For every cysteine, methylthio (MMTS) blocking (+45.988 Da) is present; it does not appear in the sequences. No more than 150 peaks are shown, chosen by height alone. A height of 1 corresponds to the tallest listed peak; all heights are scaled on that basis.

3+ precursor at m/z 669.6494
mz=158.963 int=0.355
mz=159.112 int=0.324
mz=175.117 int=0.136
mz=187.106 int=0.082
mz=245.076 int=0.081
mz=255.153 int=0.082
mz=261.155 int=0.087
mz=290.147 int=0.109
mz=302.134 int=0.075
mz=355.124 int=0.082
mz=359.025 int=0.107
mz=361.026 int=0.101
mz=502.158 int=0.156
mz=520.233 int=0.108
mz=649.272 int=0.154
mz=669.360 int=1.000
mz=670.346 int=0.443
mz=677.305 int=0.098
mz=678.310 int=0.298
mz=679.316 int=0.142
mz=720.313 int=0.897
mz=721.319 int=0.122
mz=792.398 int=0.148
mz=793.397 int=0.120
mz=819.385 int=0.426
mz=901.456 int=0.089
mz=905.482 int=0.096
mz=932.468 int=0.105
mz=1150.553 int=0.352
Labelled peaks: 720.31 is y6+, 819.39 is y7+, 502.16 is b4-H2O+, 649.27 is y5+, 175.12 is y1+, 721.32 is y6+ 13C, 290.15 is y2+, 520.23 is y4+, 932.47 is y8+, 355.12 is b3-H2O+, 245.08 is internal ED, 302.13 is internal AET
Peptide call: ENEM(ox)LAQDKLVAETEDR
Estimated confidence: 90%
Modifications: oxidation on M4
Elemental formula: C81H135N23O34S
Monoisotopic mass: 2005.9262 Da
Precursor mass error: +0.1 ppm
Share of listed intensity explained: 38%
Bonds covered: 7 of 16
Source protein: Heat shock protein homolog SSE1 (SSE1, P32589)
Precursor neutral mass: 2005.926 Da
Residues whose order the peaks leave open: E1-K9, T14-E15

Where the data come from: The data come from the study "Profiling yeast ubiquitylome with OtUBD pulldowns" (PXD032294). The analysed material came from Saccharomyces cerevisiae. Yeast grown in YPD to mid-log phase and lysed by cryogrinding with NEM. Lysate was native or urea-denatured, then pulled down with OtUBD or control resin and eluted with glycine pH 2.5. Proteins were MMTS-alkylated, trypsin-digested and analysed by LC-MS/MS on a Q Exactive. Conditions of this sample: material: whole cell lysate, affinity pulldown eluate; medium: YPD; time: mid-exponential phase. The proteins underwent trypsin digestion. Mass spectrometer used: Q Exactive.